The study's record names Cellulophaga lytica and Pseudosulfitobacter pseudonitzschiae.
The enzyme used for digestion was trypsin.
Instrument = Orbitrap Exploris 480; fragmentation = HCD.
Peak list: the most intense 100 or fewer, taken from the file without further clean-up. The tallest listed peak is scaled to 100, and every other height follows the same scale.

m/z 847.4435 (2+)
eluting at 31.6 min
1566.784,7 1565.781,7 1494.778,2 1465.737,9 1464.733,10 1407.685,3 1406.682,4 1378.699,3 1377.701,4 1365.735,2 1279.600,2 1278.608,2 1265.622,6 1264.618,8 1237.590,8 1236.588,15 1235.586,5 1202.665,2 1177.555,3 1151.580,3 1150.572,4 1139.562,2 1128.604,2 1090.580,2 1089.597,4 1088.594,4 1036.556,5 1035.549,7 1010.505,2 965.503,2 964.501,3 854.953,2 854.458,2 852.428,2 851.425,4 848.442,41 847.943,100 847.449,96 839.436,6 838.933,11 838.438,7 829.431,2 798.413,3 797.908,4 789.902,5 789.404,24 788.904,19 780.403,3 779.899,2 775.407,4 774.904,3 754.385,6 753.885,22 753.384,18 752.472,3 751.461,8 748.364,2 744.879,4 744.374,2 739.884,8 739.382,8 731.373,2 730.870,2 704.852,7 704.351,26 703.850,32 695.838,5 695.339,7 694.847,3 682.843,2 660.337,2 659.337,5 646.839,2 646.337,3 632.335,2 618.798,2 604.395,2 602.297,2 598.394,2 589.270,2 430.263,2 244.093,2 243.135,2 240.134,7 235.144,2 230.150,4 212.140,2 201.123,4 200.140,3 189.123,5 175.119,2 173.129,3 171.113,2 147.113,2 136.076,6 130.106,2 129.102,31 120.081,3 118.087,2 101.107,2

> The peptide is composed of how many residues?
A total of 15 residues.

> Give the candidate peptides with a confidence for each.
KTSLNDALREYDVAV
Posterior probability: 99%

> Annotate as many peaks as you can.
118.09,y1
189.12,y2
851.43,y7
964.50,y8
1035.55,y9
1150.57,y10
1264.62,y11
1377.70,y12
1464.73,y13
1565.78,y14
230.15,b2
430.26,b4
659.34,b6
1128.60,b10
646.34,b11 2+
1406.68,b12
703.85,b12 2+
753.38,b13 2+
788.90,b14 2+
171.11,y2-H2O
212.14,b2-H2O
694.85,b12-H2O 2+
695.34,b12-NH3 2+
744.37,b13-H2O 2+
779.90,b14-H2O 2+
101.11,a1
1378.70,a12
838.44,precursor-H2O 2+
838.93,precursor-NH3 2+
173.13,internal-SL-CO
201.12,internal-SL
136.08,imm. Y
646.84,b11 2+ 13C
660.34,b6 13C
695.84,b12-NH3 2+ 13C
704.35,b12 2+ 13C
704.85,b12 2+ 13C2
744.88,b13-H2O 2+ 13C
753.89,b13 2+ 13C
754.39,b13 2+ 13C2
780.40,b14-H2O 2+ 13C
789.40,b14 2+ 13C
789.90,b14 2+ 13C2
839.44,precursor-NH3 2+ 13C
852.43,y7 13C
965.50,y8 13C
1036.56,y9 13C
1151.58,y10 13C
1265.62,y11 13C
1407.69,b12 13C
1465.74,y13 13C
1566.78,y14 13C

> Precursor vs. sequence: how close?
That is an error of +2.5 ppm, since the calculated m/z is 847.4414.

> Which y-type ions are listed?
y1, y2, y7, y8, y9, y10, y11, y12, y13 and y14.

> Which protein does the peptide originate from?
2,3,4,5-tetrahydropyridine-2,6-dicarboxylate N-succinyltransferase (Celly_0077, F0RFH0, Cellulophaga lytica), residues 257 to 271.